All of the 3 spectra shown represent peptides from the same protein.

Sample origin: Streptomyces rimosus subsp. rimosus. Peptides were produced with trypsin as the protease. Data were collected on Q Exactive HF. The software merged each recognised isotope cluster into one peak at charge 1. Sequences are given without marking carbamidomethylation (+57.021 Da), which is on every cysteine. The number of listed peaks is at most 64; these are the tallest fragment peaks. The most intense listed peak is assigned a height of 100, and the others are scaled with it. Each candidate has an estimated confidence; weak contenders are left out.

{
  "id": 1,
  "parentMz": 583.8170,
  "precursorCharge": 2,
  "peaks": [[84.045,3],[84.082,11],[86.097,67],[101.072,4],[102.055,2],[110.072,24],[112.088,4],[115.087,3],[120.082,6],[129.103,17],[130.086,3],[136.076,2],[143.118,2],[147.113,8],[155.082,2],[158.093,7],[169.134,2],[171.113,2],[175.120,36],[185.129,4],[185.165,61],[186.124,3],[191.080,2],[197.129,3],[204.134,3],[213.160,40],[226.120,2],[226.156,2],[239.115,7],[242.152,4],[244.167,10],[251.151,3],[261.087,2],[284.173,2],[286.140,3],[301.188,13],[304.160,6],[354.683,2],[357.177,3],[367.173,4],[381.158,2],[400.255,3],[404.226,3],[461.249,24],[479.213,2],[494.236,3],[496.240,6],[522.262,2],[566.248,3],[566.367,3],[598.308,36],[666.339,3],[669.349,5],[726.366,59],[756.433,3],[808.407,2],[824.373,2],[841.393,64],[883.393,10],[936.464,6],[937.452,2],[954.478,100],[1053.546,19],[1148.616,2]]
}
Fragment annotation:
175.120 y1 +R
404.226 y4 +AAS
461.249 y5 +G
598.308 y6 +H
669.349 y7 +A
726.366 y8 +G
841.393 y9 +D
954.478 y10 +I
1053.546 y11 +V
213.160 b2 +IV
158.093 y1-NH3
354.683 y8-H2O^2
824.373 y9-NH3
936.464 y10-H2O
937.452 y10-NH3
185.165 a2
286.140 int. IDG
357.177 int. IDGA
86.097 imm L/I
110.072 imm H
112.088 imm R-NH3
Proposed peptide: IVIDGAHGAASR (99%)

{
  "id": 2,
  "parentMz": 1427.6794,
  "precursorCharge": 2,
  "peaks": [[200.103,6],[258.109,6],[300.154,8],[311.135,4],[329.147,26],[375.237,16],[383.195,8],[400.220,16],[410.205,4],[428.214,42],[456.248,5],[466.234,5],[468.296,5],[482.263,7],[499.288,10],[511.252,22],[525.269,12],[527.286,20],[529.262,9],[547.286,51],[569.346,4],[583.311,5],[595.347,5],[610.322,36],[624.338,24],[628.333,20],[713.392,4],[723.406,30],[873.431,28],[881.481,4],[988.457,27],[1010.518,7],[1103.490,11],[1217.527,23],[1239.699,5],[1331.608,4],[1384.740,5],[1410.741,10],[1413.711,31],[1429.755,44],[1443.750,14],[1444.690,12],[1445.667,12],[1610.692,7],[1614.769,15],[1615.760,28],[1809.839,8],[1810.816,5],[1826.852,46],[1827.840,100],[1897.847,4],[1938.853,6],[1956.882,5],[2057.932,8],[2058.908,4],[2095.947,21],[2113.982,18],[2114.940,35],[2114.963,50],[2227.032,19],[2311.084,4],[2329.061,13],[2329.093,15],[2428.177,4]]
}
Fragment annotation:
468.296 y4
569.346 y5 +T
713.392 y7 +GS
873.431 y8 +C
988.457 y9 +D
1103.490 y10 +D
1217.527 y11 +N
1614.769 y15
1826.852 y17 +PD
2113.982 y20 +GTE
2227.032 y21 +I
200.103 b3 +AGA
329.147 b4 +E
428.214 b5 +V
527.286 b6 +V
628.333 b7 +T
1410.741 b15
1809.839 y17-NH3
1938.853 y18-NH3
2095.947 y20-H2O
2311.084 y22-NH3
311.135 b4-H2O
410.205 b5-H2O
610.322 b7-H2O
723.406 b8-H2O
881.481 b10-H2O
1010.518 b11-H2O
400.220 a5
499.288 a6
258.109 int. GAE
383.195 int. PDGL
1615.760 y15 iso1
Proposed peptide: AGAEVVTIGTEPDGLNINDDCGSTHIAK (99%)

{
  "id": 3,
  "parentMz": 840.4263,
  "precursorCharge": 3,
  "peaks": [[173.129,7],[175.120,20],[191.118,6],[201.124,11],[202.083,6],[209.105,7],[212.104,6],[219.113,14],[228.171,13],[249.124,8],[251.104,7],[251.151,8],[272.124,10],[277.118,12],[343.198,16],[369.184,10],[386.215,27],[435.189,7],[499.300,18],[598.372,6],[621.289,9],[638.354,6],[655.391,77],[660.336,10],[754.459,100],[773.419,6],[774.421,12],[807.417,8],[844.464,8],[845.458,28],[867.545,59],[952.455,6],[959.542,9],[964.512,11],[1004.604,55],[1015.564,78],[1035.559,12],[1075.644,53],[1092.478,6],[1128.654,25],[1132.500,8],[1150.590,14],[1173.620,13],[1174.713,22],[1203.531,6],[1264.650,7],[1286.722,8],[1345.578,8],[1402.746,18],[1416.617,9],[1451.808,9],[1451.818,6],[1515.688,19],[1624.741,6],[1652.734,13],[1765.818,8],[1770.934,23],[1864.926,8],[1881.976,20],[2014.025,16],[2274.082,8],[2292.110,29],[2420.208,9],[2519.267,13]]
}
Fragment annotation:
175.120 y1 +R
386.215 y3 +PN
499.300 y4 +L
598.372 y5 +V
655.391 y6 +G
754.459 y7 +V
867.545 y8 +L
1004.604 y9 +H
1075.644 y10 +A
1174.713 y11 +V
1451.808 y13 +NY
1770.934 y16 +GFD
2014.025 y18 +DQ
2292.110 y20 +DY
2420.208 y21 +K
228.171 b2 +VK
343.198 b3 +D
621.289 b5 +YD
1345.578 b11
1515.688 b13 +VA
1652.734 b14 +H
1765.818 b15 +L
1881.976 y17-NH3
2274.082 y20-H2O
952.455 b17-H2O^2
1624.741 a14
2519.267 prec
209.105 int. AH
212.104 int. PN
251.151 int. HL
Proposed peptide: VKDYDQGFDNYVAHLVGVLPNR (99%)

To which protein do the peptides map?
Phosphoglucosamine mutase (glmM, A0ABY3Z3M7).

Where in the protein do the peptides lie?
VKDYDQGFDNYVAHLVGVLPNR (155-176), IVIDGAHGAASR (182-193), AGAEVVTIGTEPDGLNINDDCGSTHIAK (202-229).

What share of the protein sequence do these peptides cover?
14% of the sequence (62 out of 452 residues).